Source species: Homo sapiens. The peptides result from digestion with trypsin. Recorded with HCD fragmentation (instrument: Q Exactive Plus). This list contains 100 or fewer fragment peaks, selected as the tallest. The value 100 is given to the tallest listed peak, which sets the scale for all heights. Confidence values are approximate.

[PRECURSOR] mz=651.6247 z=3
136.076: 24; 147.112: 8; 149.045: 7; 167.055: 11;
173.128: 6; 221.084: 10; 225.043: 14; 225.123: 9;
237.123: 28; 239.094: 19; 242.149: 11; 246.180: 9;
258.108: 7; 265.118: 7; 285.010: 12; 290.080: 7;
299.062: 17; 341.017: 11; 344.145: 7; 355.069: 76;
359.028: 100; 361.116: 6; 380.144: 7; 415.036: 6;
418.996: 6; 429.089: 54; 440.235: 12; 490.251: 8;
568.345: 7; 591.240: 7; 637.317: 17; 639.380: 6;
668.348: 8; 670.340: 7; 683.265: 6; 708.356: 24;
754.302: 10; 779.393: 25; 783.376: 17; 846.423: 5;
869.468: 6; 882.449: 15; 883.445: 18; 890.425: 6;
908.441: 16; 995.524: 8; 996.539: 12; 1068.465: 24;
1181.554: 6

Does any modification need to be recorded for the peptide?
Yes, the peptide is modified: carbamidomethylation on C9.

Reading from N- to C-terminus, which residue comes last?
Residue: lysine (K).

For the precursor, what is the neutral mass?
M = (m/z − 1.00728) × 3 = 1951.852 Da.

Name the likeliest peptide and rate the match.
#1 TYDAASYIC[+57.0215]EAAFDEVK (very high, 99%)

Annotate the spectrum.
136.076 (imm Y) | 147.112 (y1) | 237.123 (a2) | 246.180 (y2) | 258.108 (DAA internal) | 265.118 (b2) | 344.145 (DEV internal) | 361.116 (C[+57.0215]EA internal) | 380.144 (b3) | 490.251 (y4) | 591.240 (b6-H2O) | 637.317 (y5) | 708.356 (y6) | 754.302 (b7-H2O) | 779.393 (y7) | 890.425 (y8-H2O) | 908.441 (y8) | 1068.465 (y9) | 1181.554 (y10)

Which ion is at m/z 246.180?
m/z 246.180 is y2: the last 2 residues (VK), charge 1+.

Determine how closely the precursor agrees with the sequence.
Since the calculated m/z is 651.6243, the error works out to +0.7 ppm.

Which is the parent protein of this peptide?
Lamina-associated polypeptide 2, isoform alpha (TMPO, P42166), residues 621 to 637.